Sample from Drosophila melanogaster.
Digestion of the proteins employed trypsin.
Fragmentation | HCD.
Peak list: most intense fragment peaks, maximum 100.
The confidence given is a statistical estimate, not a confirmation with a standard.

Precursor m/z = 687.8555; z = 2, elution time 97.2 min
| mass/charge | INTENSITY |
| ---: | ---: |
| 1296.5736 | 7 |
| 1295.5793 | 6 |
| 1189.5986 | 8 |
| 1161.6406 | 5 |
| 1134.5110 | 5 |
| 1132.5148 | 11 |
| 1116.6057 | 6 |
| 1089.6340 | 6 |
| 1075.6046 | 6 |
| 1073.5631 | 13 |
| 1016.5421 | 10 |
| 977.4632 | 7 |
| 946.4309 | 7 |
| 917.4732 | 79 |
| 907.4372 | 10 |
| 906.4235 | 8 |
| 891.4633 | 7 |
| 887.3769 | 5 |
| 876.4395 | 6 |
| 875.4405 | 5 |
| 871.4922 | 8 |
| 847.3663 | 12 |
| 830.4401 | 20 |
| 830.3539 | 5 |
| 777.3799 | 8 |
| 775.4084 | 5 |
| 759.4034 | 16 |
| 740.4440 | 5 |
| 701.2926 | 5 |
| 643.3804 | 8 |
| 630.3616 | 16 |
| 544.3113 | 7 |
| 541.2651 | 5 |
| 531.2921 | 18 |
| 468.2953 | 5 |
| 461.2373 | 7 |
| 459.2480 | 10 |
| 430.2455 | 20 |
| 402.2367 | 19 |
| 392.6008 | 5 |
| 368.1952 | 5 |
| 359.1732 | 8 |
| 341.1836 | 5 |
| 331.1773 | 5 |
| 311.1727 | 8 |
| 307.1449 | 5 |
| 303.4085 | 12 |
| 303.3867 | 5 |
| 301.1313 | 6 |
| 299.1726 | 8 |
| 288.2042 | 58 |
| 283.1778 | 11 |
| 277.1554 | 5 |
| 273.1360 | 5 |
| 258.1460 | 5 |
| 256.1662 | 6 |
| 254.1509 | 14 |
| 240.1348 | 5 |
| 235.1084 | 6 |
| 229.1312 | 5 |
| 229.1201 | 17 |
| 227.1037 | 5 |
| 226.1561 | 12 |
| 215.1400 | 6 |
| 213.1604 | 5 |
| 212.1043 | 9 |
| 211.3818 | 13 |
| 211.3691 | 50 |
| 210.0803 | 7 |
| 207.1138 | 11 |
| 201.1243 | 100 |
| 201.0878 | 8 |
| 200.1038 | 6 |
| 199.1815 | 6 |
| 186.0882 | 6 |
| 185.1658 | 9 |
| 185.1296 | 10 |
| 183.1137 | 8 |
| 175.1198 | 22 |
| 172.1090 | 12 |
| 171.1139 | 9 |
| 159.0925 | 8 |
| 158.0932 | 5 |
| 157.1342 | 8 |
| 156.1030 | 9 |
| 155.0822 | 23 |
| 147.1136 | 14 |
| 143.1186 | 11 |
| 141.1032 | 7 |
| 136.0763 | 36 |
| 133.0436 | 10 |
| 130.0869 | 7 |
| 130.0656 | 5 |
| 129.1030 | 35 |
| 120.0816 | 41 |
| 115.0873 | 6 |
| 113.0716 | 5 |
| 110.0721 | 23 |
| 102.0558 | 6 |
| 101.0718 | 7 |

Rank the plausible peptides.
FGPGVSAEVGADLR
How sure: 99%
Not ruled out: n/a

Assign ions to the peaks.
917.4732 -> y9; 288.2042 -> y2; 120.0816 -> immonium F; 175.1198 -> y1; 830.4401 -> y8; 531.2921 -> y5; 630.3616 -> y6; 759.4034 -> y7; 254.1509 -> int(PGV); 1073.5631 -> y11; 1016.5421 -> y10; 212.1043 -> int(GPG); 311.1727 -> int(GPGV); 359.1732 -> b4; 102.0558 -> immonium E; 341.1836 -> int(PGVS); 158.0932 -> y1-NH3; 331.1773 -> a4; 258.1460 -> int(VSA); 240.1348 -> int(VSA-H2O); 541.2651 -> int(PGVSAE)
Likely interfering peptide: DISDPTHYWVC[+57.0215]PEGQEK, charge 3, m/z 687.64; its peaks: 147.1136 -> y1; 229.1201 -> b2; 461.2373 -> y4; 847.3663 -> y7; 946.4309 -> y8; 1132.5148 -> y9; 1295.5793 -> y10